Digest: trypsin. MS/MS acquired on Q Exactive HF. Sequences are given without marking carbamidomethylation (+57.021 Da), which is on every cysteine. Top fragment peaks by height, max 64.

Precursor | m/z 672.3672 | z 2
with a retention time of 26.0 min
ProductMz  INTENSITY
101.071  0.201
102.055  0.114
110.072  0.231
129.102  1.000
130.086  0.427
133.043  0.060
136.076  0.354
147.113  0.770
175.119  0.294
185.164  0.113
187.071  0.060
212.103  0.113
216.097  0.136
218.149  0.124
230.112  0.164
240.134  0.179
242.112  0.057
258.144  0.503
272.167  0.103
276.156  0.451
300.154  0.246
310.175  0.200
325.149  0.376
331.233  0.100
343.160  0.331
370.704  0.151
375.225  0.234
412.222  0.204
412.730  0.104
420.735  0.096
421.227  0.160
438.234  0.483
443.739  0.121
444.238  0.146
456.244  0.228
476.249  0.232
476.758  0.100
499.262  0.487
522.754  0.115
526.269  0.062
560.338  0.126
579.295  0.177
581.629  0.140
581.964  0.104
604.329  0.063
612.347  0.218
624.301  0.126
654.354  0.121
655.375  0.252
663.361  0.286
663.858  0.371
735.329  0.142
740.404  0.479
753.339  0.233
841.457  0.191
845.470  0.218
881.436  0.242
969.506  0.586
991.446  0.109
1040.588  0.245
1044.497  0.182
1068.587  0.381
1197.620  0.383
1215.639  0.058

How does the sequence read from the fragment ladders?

The 2+ precursor ion, m/z 672.3672, has neutral mass 1342.720 Da.

The y-ion series, read from the C-terminus, with a start of 19.018 (water plus a proton):
y1 147.113: +128.095 = K
y2 276.156: +129.043 = E
y3 375.225: +99.069 = V
y5 604.329: +229.104 = a gap consistent with Q + T
y7 845.470: +241.141 = a gap consistent with L/I + Q
Spacing between the final y ion and MH+: 498.26 = an unresolved gap

b series read N-terminus first; origin at a proton (1.007):
b? 499.262: +498.255 = an unresolved gap
b? 612.347: +113.085 = L/I
b? 740.404: +128.057 = Q
b? 841.457: +101.053 = T
b? 969.506: +128.049 = Q
b? 1068.587: +99.081 = V
b? 1197.620: +129.033 = E
The whole peptide (MH+ - H2O) lies 128.10 above the last b ion, matching K

Together the steps give [498.255]LQTQVEK, with each open stretch written as its mass. Read L as L or I.

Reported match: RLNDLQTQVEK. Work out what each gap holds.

498.255 Da is RLND, whose residues add up to 498.255.
The peptide's calculated mass is 1342.720 Da.

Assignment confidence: 99%
Explained peaks: 129.102 y1-H2O, 147.113 y1, 969.506 b8, 258.144 y2-H2O, 499.262 b4, 740.404 b6, 276.156 y2, 130.086 y1-NH3, 1197.620 b10, 1068.587 b9, 663.858 precursor-NH3^2, 343.160 LND internal, 663.361 precursor-H2O^2, 1040.588 a9, 375.225 y3, 476.249 b8-H2O^2, 456.244 LNDL internal, 845.470 y7, 612.347 b5, 412.222 b7-H2O^2, 101.071 imm(Q), 841.457 b7, 230.112 QT internal, 421.227 b7^2, 370.704 b6^2, 102.055 imm(E), 212.103 QT-H2O internal, 604.329 y5
Looks chimeric with: ADLYKEGQEYK [z=2] - 187.071 b2, 300.154 b3, 310.175 y2, 624.301 y5, 753.339 y6, 881.436 y7, 1044.497 y8